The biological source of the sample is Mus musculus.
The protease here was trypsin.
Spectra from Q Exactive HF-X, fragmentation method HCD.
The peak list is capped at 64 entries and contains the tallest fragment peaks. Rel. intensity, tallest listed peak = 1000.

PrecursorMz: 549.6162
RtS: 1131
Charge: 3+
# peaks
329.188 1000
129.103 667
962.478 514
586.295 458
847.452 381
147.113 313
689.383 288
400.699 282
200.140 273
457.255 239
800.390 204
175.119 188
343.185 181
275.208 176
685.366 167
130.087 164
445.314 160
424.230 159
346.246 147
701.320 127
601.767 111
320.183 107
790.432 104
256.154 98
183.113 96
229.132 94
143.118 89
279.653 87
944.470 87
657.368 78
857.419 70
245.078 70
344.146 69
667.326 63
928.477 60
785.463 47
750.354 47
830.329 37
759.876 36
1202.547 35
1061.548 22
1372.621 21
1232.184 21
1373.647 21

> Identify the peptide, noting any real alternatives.
* RKGDEVDGTDEVAKK	99%

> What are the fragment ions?
y1-H2O 129.103 | y1-NH3 130.087 | y1 147.113 | internal AK 200.140 | b4^2 229.132 | internal DE 245.078 | y2 275.208 | b6^2 343.185 | internal DEV 344.146 | y3 346.246 | b7^2 400.699 | y8^2 424.230 | y4 445.314 | b4 457.255 | b5 586.295 | b11^2 601.767 | a6 657.368 | b6 685.366 | y6 689.383 | y7 790.432 | b7 800.390 | y8 847.452 | b8 857.419 | y9-H2O 944.470 | y9 962.478 | y10 1061.548